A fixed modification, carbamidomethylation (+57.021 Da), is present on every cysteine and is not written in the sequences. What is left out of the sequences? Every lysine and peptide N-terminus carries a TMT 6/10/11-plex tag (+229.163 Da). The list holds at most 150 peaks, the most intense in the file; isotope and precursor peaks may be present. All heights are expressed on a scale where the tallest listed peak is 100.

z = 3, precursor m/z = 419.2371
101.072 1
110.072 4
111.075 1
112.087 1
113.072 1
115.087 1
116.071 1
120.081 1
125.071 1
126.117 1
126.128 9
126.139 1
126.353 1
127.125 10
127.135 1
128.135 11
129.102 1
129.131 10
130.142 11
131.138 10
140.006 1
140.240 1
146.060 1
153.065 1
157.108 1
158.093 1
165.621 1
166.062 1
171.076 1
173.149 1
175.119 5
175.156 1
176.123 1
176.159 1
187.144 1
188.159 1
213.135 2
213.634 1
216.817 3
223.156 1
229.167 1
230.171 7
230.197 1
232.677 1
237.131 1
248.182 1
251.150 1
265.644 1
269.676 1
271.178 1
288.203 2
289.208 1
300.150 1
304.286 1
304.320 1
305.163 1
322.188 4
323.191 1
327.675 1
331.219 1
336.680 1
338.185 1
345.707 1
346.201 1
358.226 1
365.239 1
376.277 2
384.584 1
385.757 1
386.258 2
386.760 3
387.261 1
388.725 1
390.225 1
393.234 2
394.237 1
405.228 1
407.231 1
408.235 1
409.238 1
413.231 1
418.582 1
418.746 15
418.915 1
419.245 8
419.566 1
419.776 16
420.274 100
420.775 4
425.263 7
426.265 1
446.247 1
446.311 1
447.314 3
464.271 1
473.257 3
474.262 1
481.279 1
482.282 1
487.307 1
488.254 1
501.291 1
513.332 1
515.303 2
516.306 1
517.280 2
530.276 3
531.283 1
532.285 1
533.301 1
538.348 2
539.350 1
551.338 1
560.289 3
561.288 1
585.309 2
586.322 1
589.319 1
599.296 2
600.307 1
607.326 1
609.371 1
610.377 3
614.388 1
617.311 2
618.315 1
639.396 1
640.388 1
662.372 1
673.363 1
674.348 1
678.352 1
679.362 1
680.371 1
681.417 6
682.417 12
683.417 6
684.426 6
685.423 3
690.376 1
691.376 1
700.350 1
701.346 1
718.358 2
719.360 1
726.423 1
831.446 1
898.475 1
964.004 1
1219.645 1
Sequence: QDGSTIHIR
ID confidence: 0.99
PTMs: only the fixed ones | Formula: C50[13C]4H91N16[15N]O17 | Calculated monoisotopic mass: 1254.6883 Da | Precursor mass error: +0.9 ppm | Intensity explained: 33% | Bonds covered: 8 of 8 | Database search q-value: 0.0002 | Species: Rattus norvegicus | Measured neutral mass: 1254.689 Da | Residues the ladder does not order: none
Interpreted peaks:
mz,ion
128.135,tag reporter
130.142,tag reporter
129.131,tag reporter
127.125,tag reporter
131.138,tag reporter
126.128,tag reporter
425.263,y(3)
230.171,tag ion
175.119,y(1)
110.072,immonium H
473.257,b(2)
530.276,b(3)
213.135,y(3)²⁺
288.203,y(2)
718.358,b(5)
538.348,y(4)
617.311,b(4)
599.296,b(4)-H2O
158.093,y(1)-NH3
426.265,y(3) M+1
358.226,b(1)
639.396,y(5)
700.350,b(5)-H2O
112.087,immonium R-NH3
213.634,y(3)²⁺ M+1
531.283,b(3) M+1
719.360,b(5) M+1
408.235,y(3)-NH3
539.350,y(4) M+1
589.319,a(4)
618.315,b(4) M+1
474.262,b(2) M+1
269.676,y(4)²⁺
176.123,y(1) M+1
127.135,tag reporter
831.446,b(6)
413.231,p-H2O³⁺
726.423,y(6)
532.285,b(3) M+2
898.475,y(8)
271.178,y(2)-NH3
111.075,immonium H M+1
409.238,y(3)-NH3 M+1
126.117,tag reporter
289.208,y(2) M+1
157.108,y(1)-H2O
101.072,immonium Q

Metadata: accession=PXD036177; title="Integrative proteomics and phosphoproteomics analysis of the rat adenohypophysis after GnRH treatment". Sample organism: Rattus norvegicus. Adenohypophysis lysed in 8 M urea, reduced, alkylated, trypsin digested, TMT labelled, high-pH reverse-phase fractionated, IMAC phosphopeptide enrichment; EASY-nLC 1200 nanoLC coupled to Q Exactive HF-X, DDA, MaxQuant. The sample: material: adenohypophysis; multiplexed conditions: negative control and GnRH (gonadorelin) treated. The protease used was trypsin. Fragmented using HCD.